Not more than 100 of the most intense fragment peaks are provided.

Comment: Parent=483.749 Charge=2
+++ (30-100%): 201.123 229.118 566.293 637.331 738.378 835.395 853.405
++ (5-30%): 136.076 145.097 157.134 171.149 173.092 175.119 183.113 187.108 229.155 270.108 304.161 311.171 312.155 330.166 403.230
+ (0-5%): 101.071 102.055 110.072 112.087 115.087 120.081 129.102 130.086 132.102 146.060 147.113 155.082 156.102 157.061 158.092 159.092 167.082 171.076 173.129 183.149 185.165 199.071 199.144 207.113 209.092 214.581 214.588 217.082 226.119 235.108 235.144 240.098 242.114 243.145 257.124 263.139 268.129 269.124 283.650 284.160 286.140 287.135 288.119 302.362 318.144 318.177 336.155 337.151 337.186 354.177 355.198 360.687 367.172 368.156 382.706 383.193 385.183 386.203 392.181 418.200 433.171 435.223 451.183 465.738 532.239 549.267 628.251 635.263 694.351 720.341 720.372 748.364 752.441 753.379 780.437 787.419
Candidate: IDTAYVER
Match probability: 99%
Modified residues: none
Molecular formula: C42H67N11O15
Theoretical neutral mass: 965.4818 Da
Backbone bonds with an ion: 7 of 7
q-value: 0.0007
Protein: Cell division protein FtsQ (ftsQ, A0A2S6EV54)
Residues: 88-95
Observed mass: 965.483 Da
Termini: one end was not made by the enzyme
Order taken from the database: none
Peak annotations: 175.12 -> y1 +R, 304.16 -> y2 +E, 403.23 -> y3 +V, 566.29 -> y4 +Y, 283.65 -> y4 2+, 637.33 -> y5 +A, 738.38 -> y6 +T, 853.41 -> y7 +D, 229.12 -> b2 +ID, 330.17 -> b3 +T, 158.09 -> y1-NH3, 287.14 -> y2-NH3, 386.20 -> y3-NH3, 549.27 -> y4-NH3, 720.37 -> y6-H2O, 360.69 -> y6-H2O 2+, 835.40 -> y7-H2O, 418.20 -> y7-H2O 2+, 312.16 -> b3-H2O, 383.19 -> b4-H2O, 201.12 -> a2, 145.10 -> int(TA-CO), 155.08 -> int(TA-H2O), 173.09 -> int(TA), 199.07 -> int(DT-H2O), 207.11 -> int(AY-CO), 217.08 -> int(DT), 235.11 -> int(AY), 235.14 -> int(YV-CO), 263.14 -> int(YV), 270.11 -> int(DTA-H2O), 288.12 -> int(DTA), 318.14 -> int(TAY-H2O), 336.16 -> int(TAY), 392.18 -> int(YVE), 435.22 -> int(TAYV), 451.18 -> int(DTAY), 102.06 -> Imm-E, 112.09 -> Imm-R-NH3, 136.08 -> Imm-Y

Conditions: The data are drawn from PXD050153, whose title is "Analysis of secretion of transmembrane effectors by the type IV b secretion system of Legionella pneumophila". Organism: Legionella pneumophila. Enzyme: trypsin. These are HCD spectra acquired on Q Exactive.